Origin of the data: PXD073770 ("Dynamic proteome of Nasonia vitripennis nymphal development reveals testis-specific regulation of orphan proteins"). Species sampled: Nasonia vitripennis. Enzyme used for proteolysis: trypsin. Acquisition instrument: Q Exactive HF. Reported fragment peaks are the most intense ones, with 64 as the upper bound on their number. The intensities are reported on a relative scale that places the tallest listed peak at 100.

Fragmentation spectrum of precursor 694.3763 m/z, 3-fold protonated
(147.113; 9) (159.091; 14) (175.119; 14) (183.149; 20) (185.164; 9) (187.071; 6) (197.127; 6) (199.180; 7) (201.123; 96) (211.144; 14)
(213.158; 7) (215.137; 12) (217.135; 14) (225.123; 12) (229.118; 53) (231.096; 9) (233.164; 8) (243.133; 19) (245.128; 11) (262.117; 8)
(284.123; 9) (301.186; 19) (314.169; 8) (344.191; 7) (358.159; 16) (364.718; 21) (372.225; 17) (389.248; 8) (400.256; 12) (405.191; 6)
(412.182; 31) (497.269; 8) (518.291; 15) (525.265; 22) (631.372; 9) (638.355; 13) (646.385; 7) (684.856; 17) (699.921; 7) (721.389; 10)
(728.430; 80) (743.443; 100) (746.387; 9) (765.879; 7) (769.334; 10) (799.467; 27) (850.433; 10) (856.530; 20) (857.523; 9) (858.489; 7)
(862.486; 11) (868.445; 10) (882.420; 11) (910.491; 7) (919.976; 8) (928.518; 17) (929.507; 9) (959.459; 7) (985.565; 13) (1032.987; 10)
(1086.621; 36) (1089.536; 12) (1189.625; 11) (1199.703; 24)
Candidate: DLEPGEQILTELPFVVGPK (0.99)
Mods: none; Chemical formula: C96H153N21O30; Cleavages seen: 12 of 18; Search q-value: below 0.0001; Source protein: SET domain-containing protein (A0A7M7Q026); Observed mass: 2080.107 Da; Order not fixed by the main ion series: D1-L2, P4-Q7, F14-V15, G17-P18
Matched peaks: 147.113 (y1) | 301.186 (y3) | 400.256 (y4) | 646.385 (y6) | 743.443 (y7) | 372.225 (y7(2+)) | 856.530 (y8) | 985.565 (y9) | 1086.621 (y10) | 1199.703 (y11) | 862.486 (y16(2+)) | 229.118 (b2) | 358.159 (b3) | 769.334 (b7) | 882.420 (b8) | 201.123 (a2) | 183.149 (internal LP-CO) | 187.071 (internal GE) | 197.127 (internal LT-H2O) | 211.144 (internal LP) | 215.137 (internal LT) | 217.135 (internal PF-CO) | 225.123 (internal LE-H2O) | 231.096 (internal TE) | 243.133 (internal LE) | 245.128 (internal PF) | 284.123 (internal EPG) | 412.182 (internal PGEQ) | 525.265 (internal PGEQI)